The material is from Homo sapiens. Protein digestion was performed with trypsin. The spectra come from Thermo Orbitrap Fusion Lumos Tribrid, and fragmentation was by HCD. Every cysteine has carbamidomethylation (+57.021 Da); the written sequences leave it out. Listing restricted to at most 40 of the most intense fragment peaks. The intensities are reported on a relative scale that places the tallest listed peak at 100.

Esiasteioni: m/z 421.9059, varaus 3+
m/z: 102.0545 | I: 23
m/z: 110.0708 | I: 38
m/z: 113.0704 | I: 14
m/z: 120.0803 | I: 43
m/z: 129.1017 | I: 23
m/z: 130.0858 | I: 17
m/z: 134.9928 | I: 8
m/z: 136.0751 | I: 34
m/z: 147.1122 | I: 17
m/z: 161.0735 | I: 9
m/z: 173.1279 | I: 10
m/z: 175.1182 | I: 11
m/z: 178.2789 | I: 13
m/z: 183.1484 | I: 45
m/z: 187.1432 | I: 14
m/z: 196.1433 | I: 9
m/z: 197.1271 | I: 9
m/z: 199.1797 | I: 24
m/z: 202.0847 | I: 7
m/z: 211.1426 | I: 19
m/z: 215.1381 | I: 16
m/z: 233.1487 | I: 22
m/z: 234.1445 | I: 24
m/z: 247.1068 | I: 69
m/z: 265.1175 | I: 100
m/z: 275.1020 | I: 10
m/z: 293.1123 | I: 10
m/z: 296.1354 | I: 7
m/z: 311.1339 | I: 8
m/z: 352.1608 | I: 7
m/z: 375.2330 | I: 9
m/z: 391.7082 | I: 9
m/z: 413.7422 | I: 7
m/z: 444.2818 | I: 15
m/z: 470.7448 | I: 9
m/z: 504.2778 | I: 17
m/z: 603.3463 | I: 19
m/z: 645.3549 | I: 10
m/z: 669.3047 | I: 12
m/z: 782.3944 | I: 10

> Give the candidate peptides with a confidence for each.
PLITGHNSPLSK
Confidence: 99%
Other contenders: n/a

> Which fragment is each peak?
147.1122	y1+
234.1445	y2+
444.2818	y4+
645.3549	y6+
391.7082	y7++
470.7448	y9++
211.1426	b2+
129.1017	y1-H2O+
130.0858	y1-NH3+
183.1484	a2+
296.1354	int TGH
110.0708	imm(H)

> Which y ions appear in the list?
y1, y2, y4, y6, y7 and y9.

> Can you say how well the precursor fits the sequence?
The m/z calculates to 421.9067, so the error is -1.9 ppm.